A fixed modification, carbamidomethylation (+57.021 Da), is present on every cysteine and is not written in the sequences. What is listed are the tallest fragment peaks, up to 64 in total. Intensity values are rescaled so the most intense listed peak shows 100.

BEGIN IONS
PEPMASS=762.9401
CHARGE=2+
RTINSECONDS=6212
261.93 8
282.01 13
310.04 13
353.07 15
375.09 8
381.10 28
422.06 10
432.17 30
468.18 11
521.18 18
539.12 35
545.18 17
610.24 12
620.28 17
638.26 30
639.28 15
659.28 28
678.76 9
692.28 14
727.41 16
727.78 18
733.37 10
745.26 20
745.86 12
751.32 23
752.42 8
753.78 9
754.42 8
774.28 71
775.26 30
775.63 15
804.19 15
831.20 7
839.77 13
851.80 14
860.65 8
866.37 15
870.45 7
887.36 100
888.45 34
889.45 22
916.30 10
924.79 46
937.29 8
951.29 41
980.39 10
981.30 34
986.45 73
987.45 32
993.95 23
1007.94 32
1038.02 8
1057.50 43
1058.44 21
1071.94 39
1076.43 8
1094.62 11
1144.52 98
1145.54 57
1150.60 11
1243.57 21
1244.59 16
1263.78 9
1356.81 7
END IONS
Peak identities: 261.93: y(2), 282.01: b(3), 353.07: a(4), 375.09: y(3), 381.10: b(4), 432.17: y(4), 468.18: b(5), 521.18: b(6)-H2O, 539.12: b(6), 545.18: y(5), 610.24: a(7), 620.28: b(7)-H2O, 638.26: b(7), 639.28: b(7) isotope, 659.28: y(6), 678.76: y(13)++, 727.78: y(14)++, 733.37: b(8)-H2O, 751.32: b(8), 752.42: b(8) isotope, 753.78: precursor-H2O++, 774.28: y(7), 775.26: y(7) isotope, 866.37: b(9), 870.45: y(8)-NH3, 887.36: y(8), 888.45: y(8) isotope, 980.39: b(10), 986.45: y(9), 987.45: y(9) isotope, 1057.50: y(10), 1058.44: y(10) isotope, 1076.43: b(11)-NH3, 1144.52: y(11), 1145.54: y(11) isotope, 1150.60: b(12), 1243.57: y(12), 1244.59: y(12) isotope, 1356.81: y(13)
Likeliest peptide: APLVSAVLDNLGLSR
Reliability: 0.65
Other candidates: APLVSAVLDNLGISR - 0.30

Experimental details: Sample organism: Rhizobium cf. leguminosarum. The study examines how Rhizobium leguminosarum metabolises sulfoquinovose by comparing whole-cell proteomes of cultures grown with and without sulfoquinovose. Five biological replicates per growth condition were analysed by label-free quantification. Experimental condition: material: whole cell lysate; treatment: sulfoquinovose. Proteolysis: trypsin. Instrument: LTQ Orbitrap Elite, CID. Low-resolution MS/MS; allow 0.5 m/z on fragment masses.